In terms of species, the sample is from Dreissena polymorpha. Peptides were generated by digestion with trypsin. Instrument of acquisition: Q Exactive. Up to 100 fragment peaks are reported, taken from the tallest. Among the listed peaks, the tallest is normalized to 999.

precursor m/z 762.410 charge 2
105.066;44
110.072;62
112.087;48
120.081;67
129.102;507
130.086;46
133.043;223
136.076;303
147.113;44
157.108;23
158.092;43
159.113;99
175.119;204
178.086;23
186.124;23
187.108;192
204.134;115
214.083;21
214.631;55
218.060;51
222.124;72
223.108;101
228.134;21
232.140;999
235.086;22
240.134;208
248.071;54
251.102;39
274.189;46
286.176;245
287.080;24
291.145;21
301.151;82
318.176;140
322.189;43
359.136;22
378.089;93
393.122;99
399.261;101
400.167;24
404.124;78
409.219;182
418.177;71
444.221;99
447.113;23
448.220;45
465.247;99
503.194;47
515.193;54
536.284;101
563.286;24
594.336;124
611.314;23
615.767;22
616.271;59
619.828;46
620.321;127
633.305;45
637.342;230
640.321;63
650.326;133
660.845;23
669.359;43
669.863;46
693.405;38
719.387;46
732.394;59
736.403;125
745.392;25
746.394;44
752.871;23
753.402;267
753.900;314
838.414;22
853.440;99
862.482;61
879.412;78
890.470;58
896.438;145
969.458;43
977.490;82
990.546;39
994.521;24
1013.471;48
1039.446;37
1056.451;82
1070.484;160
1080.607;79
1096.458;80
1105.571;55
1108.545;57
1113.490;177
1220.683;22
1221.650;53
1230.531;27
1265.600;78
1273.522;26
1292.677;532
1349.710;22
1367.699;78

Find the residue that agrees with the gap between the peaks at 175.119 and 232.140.
The spacing of 57.021 matches glycine (G), whose residue mass is 57.021.

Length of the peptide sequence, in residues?
Length: 14 residues.

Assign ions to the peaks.
175.119: y1 +R
232.140: y2 +G
444.221: y4 +PD
994.521: y9
563.286: y10++ +M
619.828: y11++ +L
669.359: y12++ +V
187.108: b2 +SV
286.176: b3 +V
399.261: b4 +L
1080.607: b10
1292.677: b12 +PD
1349.710: b13 +G
157.108: y1-H2O
158.092: y1-NH3
640.321: y6-NH3
890.470: y8-NH3
977.490: y9-NH3
1108.545: y10-NH3
611.314: y11-NH3++
660.845: y12-NH3++
159.113: a2
753.402: prec-H2O++
753.900: prec-NH3++
110.072: immonium H
112.087: immonium R-NH3
669.863: y12++ isotope

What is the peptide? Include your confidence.
SVVLMSHLGRPDGR, 0.99